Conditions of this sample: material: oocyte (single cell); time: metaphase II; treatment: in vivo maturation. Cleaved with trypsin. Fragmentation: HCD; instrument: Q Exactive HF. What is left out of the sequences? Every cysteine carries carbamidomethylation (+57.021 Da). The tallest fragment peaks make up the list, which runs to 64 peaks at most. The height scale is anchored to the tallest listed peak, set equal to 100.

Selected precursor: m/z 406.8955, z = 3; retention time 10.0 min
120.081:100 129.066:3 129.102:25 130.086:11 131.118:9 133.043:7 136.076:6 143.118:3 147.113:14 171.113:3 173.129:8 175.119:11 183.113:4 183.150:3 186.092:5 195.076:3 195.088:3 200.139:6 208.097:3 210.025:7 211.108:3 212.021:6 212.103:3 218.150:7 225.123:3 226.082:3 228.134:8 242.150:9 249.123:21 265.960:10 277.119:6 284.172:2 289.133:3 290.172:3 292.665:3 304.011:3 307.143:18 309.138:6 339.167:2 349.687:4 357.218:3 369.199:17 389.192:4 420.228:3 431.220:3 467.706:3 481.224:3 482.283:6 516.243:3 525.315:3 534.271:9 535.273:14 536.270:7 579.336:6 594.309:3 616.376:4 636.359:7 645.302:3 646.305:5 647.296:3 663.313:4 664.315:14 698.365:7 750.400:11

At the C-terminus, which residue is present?
Arginine, symbol R.

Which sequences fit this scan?
LQVQNGPIGHR
ID confidence: 0.99

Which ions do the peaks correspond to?
y1 (175.119), b2-NH3 (225.123), b2 (242.150), y5^2 (290.172), y3 (369.199), y8-NH3^2 (431.220), y4 (482.283), y5 (579.336), y6 (636.359), y7 (750.400)

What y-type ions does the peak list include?
y1, y3, y4, y5, y6 and y7.

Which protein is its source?
Synaptojanin-2-binding protein (SYNJ2BP, P57105), residues 100 to 110.

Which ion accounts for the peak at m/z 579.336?
m/z 579.336 is assigned as y5, that is, the last 5 residues (PIGHR), charge 1+.

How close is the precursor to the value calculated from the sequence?
The calculated value is m/z 406.8949, and the resulting error is +1.4 ppm.